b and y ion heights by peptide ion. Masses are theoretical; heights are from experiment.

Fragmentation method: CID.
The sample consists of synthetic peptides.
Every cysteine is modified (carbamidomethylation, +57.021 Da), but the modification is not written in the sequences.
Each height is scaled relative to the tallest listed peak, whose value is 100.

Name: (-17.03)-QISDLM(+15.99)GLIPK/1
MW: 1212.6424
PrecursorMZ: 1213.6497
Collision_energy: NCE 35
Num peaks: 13
357.250 2 y3
427.182 11 b4
527.355 3 y5
540.266 23 b5
674.391 2 y6
687.302 34 b6
744.323 100 b7
787.475 14 y7
857.407 50 b8
902.502 1 y8
970.491 10 b9
989.534 1 y9
1067.544 3 b10

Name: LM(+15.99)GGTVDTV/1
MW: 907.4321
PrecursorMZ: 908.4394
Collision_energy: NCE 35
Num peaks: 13
261.127 2 b2
318.148 2 b3
334.161 1 y3
375.170 4 b4
433.229 2 y4
476.217 18 b5
534.277 3 y5
575.286 62 b6
591.298 9 y6
648.320 52 y7
690.313 100 b7
791.360 61 b8
795.355 9 y8

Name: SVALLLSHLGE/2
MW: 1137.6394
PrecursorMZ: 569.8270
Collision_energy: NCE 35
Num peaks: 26
187.108 10 b2
205.082 20 y2
258.145 13 b3
271.632 2 y5 2+
318.166 32 y3
328.174 2 y6 2+
371.229 16 b4
384.716 4 y7 2+
411.248 21 b8 2+
441.258 9 y8 2+
455.225 57 y4
467.790 12 b9 2+
476.777 13 y9 2+
484.313 35 b5
496.300 85 b10 2+
526.311 34 y10 2+
542.257 100 y5
597.397 23 b6
655.341 53 y6
684.429 65 b7
768.425 33 y7
821.488 74 b8
881.509 11 y8
934.572 83 b9
952.546 22 y9
991.594 68 b10

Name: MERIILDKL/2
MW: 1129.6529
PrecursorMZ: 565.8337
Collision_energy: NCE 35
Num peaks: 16
260.197 17 y2
261.090 3 b2
357.742 2 y6 2+
375.224 9 y3
417.191 7 b3
435.792 11 y7 2+
488.308 10 y4
500.286 31 b8 2+
530.276 9 b4
601.392 3 y5
643.360 45 b5
714.476 3 y6
756.444 61 b6
870.577 3 y7
871.471 100 b7
999.620 9 y8

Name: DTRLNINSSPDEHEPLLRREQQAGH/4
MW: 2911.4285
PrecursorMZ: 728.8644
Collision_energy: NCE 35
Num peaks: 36
357.201 2 b6 2+
414.222 2 b7 2+
435.578 2 y11 3+
457.738 4 b8 2+
478.592 4 y12 3+
486.267 2 b4
600.310 16 b5
605.635 2 y15 3+
644.653 4 b17 3+
652.863 22 y11 2+
666.996 24 y17 3+
669.295 2 y6
671.815 2 b12 2+
696.007 43 y18 3+
713.394 16 b6
717.384 8 y12 2+
740.345 4 b13 2+
771.716 4 y20 3+
785.914 16 y13 2+
791.735 4 b20 3+
804.866 12 b14 2+
827.437 12 b7
850.435 29 y14 2+
877.107 2 b22 3+
899.459 4 y23 3+
900.786 2 b23 3+
907.948 24 y15 2+
914.469 14 b8
956.475 100 y16 2+
966.477 4 b17 2+
999.991 25 y17 2+
1001.501 39 b9
1043.507 31 y18 2+
1044.527 14 b18 2+
1100.528 12 y19 2+
1213.581 6 b11

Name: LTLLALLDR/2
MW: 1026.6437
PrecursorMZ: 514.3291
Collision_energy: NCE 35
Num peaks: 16
175.119 12 y1
215.139 23 b2
258.661 1 y4 2+
290.146 34 y2
328.223 15 b3
403.230 42 y3
407.263 20 y7 2+
441.307 37 b4
457.787 3 y8 2+
587.351 100 y5
625.428 29 b6
700.435 40 y6
738.512 28 b7
813.519 70 y7
853.539 6 b8
914.567 4 y8

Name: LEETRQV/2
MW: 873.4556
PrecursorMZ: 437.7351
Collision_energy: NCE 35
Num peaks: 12
243.134 54 b2
246.145 2 y2
372.177 9 b3
379.196 23 b6 2+
381.193 3 y6 2+
402.246 8 y3
473.224 2 b4
503.294 18 y4
629.325 5 b5
632.336 100 y5
757.384 4 b6
761.379 9 y6

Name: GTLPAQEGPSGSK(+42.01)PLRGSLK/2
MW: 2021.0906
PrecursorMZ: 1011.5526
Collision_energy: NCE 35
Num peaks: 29
404.250 1 y4
440.250 1 b5
560.352 3 y5
568.309 2 b6
663.380 4 y13 2+
697.352 3 b7
727.902 2 y14 2+
754.373 1 b8
770.488 23 y7
791.931 3 y15 2+
809.931 1 b16 2+
827.450 1 y16 2+
875.976 100 y17 2+
881.958 2 b18 2+
932.518 13 y18 2+
938.458 5 b10
940.594 5 y8
983.042 4 y19 2+
1027.626 2 y9
1084.647 7 y10
1171.679 2 y11
1252.617 2 b13
1268.732 12 y12
1325.754 35 y13
1454.796 12 y14
1582.855 3 y15
1618.855 3 b16
1653.892 2 y16
1750.945 4 y17

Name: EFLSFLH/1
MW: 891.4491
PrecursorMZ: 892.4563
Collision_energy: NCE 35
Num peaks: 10
269.161 15 y2
277.118 2 b2
390.202 16 b3
416.229 27 y3
477.234 12 b4
503.261 26 y4
616.345 31 y5
624.303 58 b5
737.387 100 b6
763.414 27 y6